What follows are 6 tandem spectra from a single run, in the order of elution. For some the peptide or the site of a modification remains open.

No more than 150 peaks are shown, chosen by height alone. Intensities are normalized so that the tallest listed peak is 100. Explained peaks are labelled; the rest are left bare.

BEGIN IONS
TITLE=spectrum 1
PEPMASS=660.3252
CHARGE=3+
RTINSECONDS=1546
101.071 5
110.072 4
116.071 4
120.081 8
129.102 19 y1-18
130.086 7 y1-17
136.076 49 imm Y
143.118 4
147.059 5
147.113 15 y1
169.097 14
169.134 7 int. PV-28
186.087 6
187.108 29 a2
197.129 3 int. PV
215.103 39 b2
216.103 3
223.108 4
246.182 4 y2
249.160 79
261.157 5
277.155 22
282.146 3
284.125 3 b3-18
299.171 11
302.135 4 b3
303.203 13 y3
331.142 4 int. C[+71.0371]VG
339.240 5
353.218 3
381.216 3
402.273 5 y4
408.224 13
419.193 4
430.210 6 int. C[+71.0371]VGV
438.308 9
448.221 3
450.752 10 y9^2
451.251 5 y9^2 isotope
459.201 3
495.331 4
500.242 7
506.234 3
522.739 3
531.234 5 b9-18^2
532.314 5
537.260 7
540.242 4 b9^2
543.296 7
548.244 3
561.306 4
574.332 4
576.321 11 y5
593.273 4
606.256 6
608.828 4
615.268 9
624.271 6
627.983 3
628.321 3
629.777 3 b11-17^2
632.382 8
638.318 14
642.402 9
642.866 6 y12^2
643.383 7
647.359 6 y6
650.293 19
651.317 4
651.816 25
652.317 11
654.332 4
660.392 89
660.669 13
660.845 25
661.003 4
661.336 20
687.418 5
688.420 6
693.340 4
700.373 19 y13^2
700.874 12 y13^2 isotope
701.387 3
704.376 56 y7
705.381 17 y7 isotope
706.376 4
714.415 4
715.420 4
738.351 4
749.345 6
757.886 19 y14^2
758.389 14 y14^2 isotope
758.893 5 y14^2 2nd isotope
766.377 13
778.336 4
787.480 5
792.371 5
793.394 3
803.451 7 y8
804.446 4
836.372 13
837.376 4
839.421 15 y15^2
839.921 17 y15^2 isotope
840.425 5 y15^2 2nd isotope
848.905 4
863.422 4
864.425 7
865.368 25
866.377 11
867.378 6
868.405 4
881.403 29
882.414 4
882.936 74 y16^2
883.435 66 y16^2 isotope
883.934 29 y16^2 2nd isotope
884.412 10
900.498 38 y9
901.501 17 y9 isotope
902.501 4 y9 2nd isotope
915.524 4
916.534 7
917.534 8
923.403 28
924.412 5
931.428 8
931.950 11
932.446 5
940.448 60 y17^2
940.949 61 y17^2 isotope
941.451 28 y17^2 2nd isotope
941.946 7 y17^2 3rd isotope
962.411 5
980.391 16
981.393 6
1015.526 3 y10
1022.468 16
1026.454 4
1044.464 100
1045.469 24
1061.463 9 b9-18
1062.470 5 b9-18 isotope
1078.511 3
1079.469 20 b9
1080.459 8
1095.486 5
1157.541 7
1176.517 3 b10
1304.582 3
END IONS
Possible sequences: {"VDSYDDRIDPVGAC[+71.0371]VGVK": "90%"}

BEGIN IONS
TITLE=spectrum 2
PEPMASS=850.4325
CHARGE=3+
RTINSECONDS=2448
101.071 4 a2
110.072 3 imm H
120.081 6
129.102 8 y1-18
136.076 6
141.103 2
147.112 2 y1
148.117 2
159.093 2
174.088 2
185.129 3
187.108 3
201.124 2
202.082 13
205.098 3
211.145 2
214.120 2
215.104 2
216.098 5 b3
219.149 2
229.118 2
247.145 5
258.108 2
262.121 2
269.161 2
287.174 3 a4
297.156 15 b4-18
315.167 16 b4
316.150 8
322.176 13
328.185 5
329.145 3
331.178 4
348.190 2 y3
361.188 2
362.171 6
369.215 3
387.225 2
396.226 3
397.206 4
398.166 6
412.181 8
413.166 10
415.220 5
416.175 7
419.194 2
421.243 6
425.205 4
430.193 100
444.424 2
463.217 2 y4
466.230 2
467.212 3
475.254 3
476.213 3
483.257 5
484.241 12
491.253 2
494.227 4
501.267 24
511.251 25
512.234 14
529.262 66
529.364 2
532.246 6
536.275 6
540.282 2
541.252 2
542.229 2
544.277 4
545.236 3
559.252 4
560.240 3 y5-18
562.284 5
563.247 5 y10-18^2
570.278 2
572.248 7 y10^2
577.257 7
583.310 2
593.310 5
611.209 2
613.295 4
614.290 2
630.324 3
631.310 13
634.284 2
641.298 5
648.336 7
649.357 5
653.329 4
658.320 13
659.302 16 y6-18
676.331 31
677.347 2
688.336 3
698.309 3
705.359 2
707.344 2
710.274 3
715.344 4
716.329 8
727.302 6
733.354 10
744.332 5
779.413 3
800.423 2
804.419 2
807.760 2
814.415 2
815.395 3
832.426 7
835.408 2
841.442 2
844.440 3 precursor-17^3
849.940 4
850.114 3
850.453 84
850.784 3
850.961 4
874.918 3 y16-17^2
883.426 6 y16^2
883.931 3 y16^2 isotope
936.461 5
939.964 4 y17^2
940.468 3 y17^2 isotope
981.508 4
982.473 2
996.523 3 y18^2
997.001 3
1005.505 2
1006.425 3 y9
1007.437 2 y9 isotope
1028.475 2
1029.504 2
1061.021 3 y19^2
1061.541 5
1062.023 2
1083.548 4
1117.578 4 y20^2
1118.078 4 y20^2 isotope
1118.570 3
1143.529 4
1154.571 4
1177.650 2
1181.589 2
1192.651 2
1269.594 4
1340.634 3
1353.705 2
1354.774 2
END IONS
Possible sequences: {"GASVIELIHTATLVHDDVVDDSNK selected as M+1": "75%", "other": "25%"}

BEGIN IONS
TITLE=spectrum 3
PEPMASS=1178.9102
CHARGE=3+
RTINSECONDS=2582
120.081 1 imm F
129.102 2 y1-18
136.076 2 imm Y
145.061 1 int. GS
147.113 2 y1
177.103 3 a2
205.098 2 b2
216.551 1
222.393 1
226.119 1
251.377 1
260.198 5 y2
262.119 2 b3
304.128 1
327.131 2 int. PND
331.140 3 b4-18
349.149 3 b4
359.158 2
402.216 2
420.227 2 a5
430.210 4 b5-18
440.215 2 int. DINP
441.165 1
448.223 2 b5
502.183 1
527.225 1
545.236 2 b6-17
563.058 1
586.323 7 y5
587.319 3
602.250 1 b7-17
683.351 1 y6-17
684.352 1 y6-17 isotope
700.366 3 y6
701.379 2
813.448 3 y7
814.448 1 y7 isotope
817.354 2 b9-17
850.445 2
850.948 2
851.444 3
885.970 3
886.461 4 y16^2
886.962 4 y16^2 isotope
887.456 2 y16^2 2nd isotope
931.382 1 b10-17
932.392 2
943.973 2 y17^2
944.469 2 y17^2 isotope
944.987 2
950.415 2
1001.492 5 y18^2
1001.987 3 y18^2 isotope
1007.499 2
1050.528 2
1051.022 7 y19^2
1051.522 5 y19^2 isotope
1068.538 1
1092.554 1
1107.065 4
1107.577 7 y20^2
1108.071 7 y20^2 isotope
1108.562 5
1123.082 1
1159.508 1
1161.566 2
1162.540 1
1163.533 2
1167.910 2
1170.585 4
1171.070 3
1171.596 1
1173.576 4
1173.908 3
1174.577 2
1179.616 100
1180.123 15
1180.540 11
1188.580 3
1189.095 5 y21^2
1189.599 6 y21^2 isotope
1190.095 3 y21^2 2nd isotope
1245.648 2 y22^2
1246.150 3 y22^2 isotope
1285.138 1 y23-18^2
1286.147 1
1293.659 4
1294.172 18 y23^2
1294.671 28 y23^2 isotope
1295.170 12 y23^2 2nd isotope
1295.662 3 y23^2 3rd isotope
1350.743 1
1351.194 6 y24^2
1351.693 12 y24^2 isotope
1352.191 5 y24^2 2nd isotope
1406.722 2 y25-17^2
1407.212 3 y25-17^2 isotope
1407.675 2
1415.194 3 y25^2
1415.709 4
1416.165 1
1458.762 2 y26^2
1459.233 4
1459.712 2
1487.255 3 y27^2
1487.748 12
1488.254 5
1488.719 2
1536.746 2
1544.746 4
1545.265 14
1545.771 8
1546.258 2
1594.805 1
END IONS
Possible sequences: {"GFGSVNGSQNPLYIVDDAPFRGSLN[Deamidated]DINPNDIK": "55%", "other": "45%"}

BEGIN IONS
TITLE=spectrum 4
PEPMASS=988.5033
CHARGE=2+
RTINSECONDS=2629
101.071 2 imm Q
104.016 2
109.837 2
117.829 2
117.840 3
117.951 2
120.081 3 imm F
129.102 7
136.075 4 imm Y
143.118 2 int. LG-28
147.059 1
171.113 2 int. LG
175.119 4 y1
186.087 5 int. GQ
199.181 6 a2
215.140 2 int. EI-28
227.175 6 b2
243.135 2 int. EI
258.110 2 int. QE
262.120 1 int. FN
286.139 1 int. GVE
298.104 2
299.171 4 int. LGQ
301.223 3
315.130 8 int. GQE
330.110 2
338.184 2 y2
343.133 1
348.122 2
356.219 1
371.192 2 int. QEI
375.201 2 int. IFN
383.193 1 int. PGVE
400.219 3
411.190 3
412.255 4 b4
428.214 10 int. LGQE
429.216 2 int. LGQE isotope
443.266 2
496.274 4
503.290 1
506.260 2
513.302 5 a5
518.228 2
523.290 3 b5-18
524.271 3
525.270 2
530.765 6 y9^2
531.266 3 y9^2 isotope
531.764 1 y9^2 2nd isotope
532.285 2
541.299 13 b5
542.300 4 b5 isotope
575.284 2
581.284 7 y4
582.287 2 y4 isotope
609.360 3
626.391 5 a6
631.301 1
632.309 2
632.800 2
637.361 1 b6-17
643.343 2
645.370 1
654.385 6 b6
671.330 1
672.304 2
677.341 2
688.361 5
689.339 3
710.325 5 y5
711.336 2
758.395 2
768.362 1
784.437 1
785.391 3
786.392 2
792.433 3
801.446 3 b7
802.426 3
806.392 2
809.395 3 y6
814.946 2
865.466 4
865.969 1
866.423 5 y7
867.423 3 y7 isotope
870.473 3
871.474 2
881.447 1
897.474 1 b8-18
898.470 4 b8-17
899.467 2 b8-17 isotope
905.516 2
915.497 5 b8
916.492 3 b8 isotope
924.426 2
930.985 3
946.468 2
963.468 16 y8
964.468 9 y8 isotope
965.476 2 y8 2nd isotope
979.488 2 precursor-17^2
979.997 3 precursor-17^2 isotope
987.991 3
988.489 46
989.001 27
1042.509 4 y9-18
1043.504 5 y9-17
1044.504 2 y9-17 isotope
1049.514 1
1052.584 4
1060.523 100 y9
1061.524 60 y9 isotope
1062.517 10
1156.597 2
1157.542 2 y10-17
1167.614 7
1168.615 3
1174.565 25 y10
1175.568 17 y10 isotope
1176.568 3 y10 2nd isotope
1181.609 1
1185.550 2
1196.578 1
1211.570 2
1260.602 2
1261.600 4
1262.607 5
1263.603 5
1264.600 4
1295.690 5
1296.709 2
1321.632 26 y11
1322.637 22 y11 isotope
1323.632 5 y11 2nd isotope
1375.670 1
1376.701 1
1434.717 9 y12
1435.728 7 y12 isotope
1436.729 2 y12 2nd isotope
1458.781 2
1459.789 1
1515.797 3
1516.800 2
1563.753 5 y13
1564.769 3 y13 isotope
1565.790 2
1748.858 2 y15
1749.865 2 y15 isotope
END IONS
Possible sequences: {"LLGQEIFNPPGVEGWYR selected as M+1": "90%"}
Modifications: none
Calculated mass: 1973.9999 Da
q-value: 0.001

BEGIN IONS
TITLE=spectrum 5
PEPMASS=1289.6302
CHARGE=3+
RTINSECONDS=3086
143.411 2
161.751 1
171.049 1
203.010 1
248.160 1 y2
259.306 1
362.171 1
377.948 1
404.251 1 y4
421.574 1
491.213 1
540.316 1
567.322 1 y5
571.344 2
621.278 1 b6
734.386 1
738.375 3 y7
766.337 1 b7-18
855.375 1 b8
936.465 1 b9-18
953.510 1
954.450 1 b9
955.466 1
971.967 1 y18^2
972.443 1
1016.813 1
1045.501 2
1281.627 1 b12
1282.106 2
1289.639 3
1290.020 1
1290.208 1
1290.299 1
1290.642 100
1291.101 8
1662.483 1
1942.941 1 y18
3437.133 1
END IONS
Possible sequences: {"EVASYAYAVAQQLGTTVTAVSFNADNNETLGNYGVTK": "90%"}
Modifications: none
Calculated mass: 3865.8646 Da
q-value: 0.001

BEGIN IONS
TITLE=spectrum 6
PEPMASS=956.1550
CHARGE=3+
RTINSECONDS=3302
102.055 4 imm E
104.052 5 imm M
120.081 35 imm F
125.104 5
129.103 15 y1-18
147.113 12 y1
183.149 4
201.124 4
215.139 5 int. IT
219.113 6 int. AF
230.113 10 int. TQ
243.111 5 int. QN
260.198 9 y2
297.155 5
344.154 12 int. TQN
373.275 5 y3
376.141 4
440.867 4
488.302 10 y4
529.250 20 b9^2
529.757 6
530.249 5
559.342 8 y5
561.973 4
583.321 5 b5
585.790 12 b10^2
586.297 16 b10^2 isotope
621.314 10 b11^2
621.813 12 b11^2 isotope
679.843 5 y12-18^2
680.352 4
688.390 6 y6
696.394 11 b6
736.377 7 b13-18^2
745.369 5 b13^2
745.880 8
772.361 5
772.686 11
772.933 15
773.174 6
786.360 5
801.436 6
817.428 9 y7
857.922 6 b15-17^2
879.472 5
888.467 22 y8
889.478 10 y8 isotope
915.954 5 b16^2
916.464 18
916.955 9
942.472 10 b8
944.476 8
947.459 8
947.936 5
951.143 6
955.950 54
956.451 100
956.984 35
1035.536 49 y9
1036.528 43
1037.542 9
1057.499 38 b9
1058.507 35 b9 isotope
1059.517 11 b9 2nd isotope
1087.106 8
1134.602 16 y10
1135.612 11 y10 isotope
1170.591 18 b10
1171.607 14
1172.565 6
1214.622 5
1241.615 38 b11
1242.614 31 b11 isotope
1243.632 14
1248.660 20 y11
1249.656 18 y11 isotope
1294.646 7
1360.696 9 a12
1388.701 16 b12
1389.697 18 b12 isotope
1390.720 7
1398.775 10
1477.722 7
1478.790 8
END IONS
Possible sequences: {"RPITDIMDDLAFTQNVFAEEADIIK selected as M+1": "99%"}
Modifications: none
Calculated mass: 2864.4266 Da
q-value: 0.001

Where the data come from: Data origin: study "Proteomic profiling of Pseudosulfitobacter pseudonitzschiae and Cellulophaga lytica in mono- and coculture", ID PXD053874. Species listed for the study: Cellulophaga lytica and Pseudosulfitobacter pseudonitzschiae. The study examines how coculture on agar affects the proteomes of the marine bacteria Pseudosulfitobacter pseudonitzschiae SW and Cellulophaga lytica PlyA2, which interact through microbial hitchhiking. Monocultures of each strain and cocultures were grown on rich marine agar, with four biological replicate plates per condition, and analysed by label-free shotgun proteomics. Recorded for this sample: material: cells from agar colonies; medium: RMAR agar (1.2% agar). Digestion of the proteins employed trypsin. For these measurements the instrument was Orbitrap Exploris 480 and fragmentation was done by HCD.